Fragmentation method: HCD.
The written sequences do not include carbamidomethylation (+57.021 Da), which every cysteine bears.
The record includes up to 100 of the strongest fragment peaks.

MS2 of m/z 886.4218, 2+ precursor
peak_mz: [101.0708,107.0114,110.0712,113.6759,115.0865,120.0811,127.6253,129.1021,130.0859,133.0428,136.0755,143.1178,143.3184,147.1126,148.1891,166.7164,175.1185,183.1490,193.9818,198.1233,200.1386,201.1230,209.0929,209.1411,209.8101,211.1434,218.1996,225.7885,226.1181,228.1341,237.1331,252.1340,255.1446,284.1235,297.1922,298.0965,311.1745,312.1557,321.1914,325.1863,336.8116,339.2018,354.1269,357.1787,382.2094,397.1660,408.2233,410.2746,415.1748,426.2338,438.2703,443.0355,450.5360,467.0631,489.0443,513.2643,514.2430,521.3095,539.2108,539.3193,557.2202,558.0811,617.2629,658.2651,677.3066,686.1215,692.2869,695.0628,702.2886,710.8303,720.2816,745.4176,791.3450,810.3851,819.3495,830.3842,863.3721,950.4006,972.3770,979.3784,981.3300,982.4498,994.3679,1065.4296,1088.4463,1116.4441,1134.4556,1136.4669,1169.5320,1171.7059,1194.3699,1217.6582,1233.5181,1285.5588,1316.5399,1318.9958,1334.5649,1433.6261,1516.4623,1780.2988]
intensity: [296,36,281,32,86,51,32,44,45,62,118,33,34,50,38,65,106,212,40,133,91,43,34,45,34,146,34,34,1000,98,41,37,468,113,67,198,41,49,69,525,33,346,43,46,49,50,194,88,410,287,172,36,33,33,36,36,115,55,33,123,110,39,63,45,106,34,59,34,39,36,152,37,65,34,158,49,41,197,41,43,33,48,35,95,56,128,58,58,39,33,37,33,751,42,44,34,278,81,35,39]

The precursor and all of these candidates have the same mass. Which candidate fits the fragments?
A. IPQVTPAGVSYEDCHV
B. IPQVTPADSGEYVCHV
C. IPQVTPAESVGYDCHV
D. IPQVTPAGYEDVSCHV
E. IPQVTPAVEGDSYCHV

B, IPQVTPADSGEYVCHV. Number of matched b and y ions: 12 for A, 16 for B, 12 for C, 12 for D and 12 for E.

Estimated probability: 99%
Labelled peaks:
255.14,y2
415.17,y3
514.24,y4
677.31,y5
863.37,y7
950.40,y8
1065.43,y9
1136.47,y10
1233.52,y11
617.26,y11^2
1334.56,y12
1433.63,y13
211.14,b2
339.20,b3
438.27,b4
539.32,b5
237.13,y2-H2O
397.17,y3-H2O
321.19,b3-H2O
521.31,b5-H2O
183.15,a2
410.27,a4
198.12,int(PQ-CO)
200.14,int(QV-CO)
201.12,int(VT)
226.12,int(PQ)
228.13,int(QV)
284.12,int(PAD)
298.10,int(CH)
325.19,int(PQV)
426.23,int(PQVT)
557.22,int(PADSGE)
101.07,imm. Q
110.07,imm. H
133.04,imm. C(cam)
136.08,imm. Y